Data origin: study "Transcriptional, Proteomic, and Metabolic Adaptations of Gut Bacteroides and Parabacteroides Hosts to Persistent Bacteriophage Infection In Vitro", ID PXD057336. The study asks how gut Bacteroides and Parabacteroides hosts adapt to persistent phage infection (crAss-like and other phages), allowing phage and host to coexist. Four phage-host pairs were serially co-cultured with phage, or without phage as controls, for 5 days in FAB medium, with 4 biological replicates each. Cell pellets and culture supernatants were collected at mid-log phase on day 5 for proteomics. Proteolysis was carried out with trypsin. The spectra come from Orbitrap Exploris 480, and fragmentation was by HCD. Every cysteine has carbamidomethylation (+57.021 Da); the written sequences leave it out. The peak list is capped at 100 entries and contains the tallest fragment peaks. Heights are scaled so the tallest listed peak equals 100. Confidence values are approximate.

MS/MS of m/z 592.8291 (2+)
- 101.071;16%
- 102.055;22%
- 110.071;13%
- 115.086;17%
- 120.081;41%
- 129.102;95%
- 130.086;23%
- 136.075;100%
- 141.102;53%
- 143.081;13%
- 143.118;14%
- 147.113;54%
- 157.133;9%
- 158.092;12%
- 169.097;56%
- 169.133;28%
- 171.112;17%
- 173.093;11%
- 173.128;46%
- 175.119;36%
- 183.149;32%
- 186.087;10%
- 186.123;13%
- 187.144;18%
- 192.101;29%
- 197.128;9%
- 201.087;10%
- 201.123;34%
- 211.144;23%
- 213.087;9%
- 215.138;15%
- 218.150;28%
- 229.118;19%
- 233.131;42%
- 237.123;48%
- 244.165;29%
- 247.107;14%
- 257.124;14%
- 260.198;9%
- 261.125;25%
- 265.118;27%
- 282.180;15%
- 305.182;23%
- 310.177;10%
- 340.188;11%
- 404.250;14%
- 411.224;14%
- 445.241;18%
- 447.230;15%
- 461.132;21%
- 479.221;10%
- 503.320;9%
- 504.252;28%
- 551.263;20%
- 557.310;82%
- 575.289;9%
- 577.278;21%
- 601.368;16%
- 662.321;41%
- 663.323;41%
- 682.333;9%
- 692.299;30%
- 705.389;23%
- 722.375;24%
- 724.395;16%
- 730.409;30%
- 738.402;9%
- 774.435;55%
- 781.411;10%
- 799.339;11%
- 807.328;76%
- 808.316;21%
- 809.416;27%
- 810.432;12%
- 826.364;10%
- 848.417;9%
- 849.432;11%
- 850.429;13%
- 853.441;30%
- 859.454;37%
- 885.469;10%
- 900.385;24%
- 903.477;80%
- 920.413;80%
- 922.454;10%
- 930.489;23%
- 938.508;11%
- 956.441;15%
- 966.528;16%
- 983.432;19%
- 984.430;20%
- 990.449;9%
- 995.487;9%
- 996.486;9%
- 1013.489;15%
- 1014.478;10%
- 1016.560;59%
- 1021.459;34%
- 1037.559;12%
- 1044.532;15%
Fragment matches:
| m/z | ion |
|---|---|
| 147.113 | y1 |
| 218.150 | y2 |
| 305.182 | y3 |
| 404.250 | y4 |
| 503.320 | y5 |
| 774.435 | y8 |
| 903.477 | y9 |
| 1016.560 | y10 |
| 557.310 | y11 2+ |
| 169.097 | b2 |
| 282.180 | b3 |
| 411.224 | b4 |
| 682.333 | b7 |
| 781.411 | b8 |
| 129.102 | y1-H2O |
| 130.086 | y1-NH3 |
| 201.123 | y2-NH3 |
| 885.469 | y9-H2O |
| 141.102 | a2 |
| 340.188 | PLE internal |
| 102.055 | immonium E |
Likeliest peptide: APLEGDVVVSAK
Match probability: 99%
Mods: none | Chemical formula: C52H89N13O18 | Calculated monoisotopic mass: 1183.6449 Da | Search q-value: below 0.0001
Another precursor seems to contribute: AANAEELEALR, charge 2, m/z 593.81; its peaks: b2 143.081, y1 175.119, b3 257.124, y5 601.368, y6 730.409, y7 859.454, y8 930.489, y9 1044.532